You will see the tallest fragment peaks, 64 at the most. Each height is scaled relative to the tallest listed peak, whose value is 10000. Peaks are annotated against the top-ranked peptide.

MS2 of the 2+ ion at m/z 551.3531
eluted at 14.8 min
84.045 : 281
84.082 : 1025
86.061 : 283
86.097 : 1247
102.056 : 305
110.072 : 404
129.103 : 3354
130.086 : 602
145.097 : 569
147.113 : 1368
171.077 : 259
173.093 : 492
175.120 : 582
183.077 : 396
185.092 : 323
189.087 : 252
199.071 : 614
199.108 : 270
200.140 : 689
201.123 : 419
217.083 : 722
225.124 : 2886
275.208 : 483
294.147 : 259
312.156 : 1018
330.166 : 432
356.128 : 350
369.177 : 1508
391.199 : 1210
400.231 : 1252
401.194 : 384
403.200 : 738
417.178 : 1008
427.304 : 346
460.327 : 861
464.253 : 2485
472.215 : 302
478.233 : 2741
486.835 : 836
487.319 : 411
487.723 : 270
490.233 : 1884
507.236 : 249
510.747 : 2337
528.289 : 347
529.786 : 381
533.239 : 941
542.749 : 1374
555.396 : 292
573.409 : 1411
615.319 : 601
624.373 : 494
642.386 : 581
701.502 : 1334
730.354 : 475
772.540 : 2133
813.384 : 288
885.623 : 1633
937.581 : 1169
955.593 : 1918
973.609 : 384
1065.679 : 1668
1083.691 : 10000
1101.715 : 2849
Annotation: 129.103 is y1-H2O; 772.540 is y7; 955.593 is b9; 885.623 is y8; 573.409 is y5; 147.113 is y1; 701.502 is y6; 86.097 is imm L/I; 937.581 is b9-H2O; 84.082 is imm K-NH3; 312.156 is b3-H2O; 460.327 is y4; 486.835 is y9 2+; 217.083 is b2; 199.071 is b2-H2O; 130.086 is y1-NH3; 642.386 is b6; 624.373 is b6-H2O; 275.208 is y2; 330.166 is b3; 427.304 is int KIGK; 102.056 is a1; 84.045 is imm E-H2O; 189.087 is a2
Candidates: {"ESIAKIGKKK": 0.99}
Chemical formula: C49H92N14O14
Calculated monoisotopic mass: 1100.6917 Da
Error: -0.1 ppm
Share of listed intensity explained: 35%
Bond coverage: 8 of 9
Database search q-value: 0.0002
Source protein: Regulator of G-protein signaling 12 (RGS12, O14924)
Protein positions: 1169-1178
Species: Homo sapiens
Observed mass: 1100.692 Da
Stretches of unproven order: G7-K8

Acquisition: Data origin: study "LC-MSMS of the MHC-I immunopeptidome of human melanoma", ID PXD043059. The specimen is from Homo sapiens. Recorded for this sample: extract: MHC class I immunoprecipitated peptides. The peptides were analyzed without enzymatic digestion. Spectra from orbitrap.